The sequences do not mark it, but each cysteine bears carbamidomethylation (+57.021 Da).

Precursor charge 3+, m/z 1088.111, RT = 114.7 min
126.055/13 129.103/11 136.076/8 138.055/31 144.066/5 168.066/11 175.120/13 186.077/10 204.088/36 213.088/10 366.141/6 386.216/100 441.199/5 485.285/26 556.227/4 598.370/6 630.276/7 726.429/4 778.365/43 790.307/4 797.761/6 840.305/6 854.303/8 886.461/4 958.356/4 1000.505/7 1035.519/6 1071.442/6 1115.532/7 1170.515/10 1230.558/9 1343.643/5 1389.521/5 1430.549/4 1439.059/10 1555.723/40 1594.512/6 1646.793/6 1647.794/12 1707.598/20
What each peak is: {"175.12": "y1 +R", "386.22": "y3 +PN", "485.29": "y4 +V", "598.37": "y5 +I", "726.43": "y6 +Q", "886.46": "y7 +C", "1000.51": "y8 +N", "1115.53": "y9 +D", "1230.56": "y10 +D", "1343.64": "y11 +L", "1555.72": "y13 +PD", "778.37": "y13(2+)", "630.28": "b6", "790.31": "b7 +C", "1594.51": "b15", "797.76": "b15(2+)", "1707.60": "b16 +I", "854.30": "b16(2+)", "1389.52": "b25(2+)", "1439.06": "b26(2+) +V", "1430.55": "b26-17(2+)", "213.09": "int. PD", "441.20": "int. PDLD", "556.23": "int. PDLDD"}
What it could be:
  DDKGDVCDDDDDGDGIPDLDDNCQIVPNR, secure, 99%
PTMs: only the fixed ones; Theoretical neutral mass: 3261.2946 Da; Explained intensity: 66%; Cleavages seen: 14 of 28; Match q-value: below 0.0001; Protein match: TSP C-terminal domain-containing protein (A0A8R2R0G2); Position in protein: 824-852; Neutral mass: 3261.311 Da; Order taken from the database: D1-V6, D8-G15, P17-D18, P27-N28

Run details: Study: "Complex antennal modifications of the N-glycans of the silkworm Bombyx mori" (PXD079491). The sample was prepared from Bombyx mori. The sample: extract: HILIC glycopeptide enrichment, trypsin in-solution digest. Peptides were produced with trypsin as the protease. How were the spectra acquired? On Q Exactive HF, using HCD.